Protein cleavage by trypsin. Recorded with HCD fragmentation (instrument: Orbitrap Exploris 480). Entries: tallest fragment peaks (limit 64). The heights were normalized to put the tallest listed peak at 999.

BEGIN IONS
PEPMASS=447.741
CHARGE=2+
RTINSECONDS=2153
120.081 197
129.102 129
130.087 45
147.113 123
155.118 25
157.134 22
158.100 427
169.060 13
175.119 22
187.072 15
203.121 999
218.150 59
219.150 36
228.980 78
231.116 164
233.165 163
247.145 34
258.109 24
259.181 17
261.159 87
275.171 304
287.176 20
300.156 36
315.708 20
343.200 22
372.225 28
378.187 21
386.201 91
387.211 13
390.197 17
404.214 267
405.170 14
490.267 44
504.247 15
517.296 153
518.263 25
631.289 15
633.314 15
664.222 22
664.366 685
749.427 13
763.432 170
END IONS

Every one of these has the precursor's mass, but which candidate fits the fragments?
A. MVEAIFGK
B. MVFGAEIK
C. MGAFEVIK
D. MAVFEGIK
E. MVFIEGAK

Option E.

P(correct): 99%
Assigned peaks: y1 147.113; y2 218.150; y3 275.171; y4 404.214; y5 517.296; y6 664.366; y7 763.432; b2 231.116; b3 378.187; y1-H2O 129.102; y1-NH3 130.087; y4-H2O 386.201; a2 203.121; int EG-H2O 169.060; int EG 187.072; int VF-CO 219.150; int FI-CO 233.165; int VF 247.145; int EGA 258.109; int FI 261.159; int IEG 300.156; immonium F 120.081